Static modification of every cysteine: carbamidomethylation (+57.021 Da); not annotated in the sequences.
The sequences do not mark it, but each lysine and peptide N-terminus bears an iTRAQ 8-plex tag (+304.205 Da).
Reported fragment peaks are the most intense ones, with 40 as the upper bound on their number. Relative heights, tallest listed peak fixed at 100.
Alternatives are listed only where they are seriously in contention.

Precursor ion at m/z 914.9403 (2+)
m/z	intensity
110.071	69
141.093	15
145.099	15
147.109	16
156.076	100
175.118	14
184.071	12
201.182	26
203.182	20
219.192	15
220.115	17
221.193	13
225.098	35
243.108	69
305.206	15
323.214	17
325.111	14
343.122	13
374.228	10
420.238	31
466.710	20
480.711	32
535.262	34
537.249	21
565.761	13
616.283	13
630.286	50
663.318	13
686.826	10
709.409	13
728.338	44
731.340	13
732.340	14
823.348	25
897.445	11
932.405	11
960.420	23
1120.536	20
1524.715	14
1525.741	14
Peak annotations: 110.071 (imm(H)), 156.076 (y1), 225.098 (y2-H2O), 243.108 (y2), 420.238 (b1), 535.262 (b2), 537.249 (b6^2), 565.761 (b7^2), 630.286 (b8^2), 663.318 (b3), 686.826 (b9^2), 728.338 (b10-H2O^2), 823.348 (b4), 960.420 (b5)
Sequence: DDQCHLGELTISH
P(correct): 99%
Runners-up: none found
PTMs: only the fixed ones
Chemical formula: C69[13C]7H121N22[15N]O27S
Theoretical neutral mass: 1827.8728 Da
Mass error: -3.7 ppm
Matched intensity: 57%
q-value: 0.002
Observed mass: 1827.866 Da
Peptide ends: one end was not made by the enzyme

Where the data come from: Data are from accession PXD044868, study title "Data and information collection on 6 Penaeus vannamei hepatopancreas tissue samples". The sample derives from Penaeus vannamei. Conditions of this sample: material: hepatopancreas; treatment: white spot syndrome virus infection; time: 12 h post infection. The proteins underwent trypsin digestion. Instrument of acquisition: Q Exactive HF.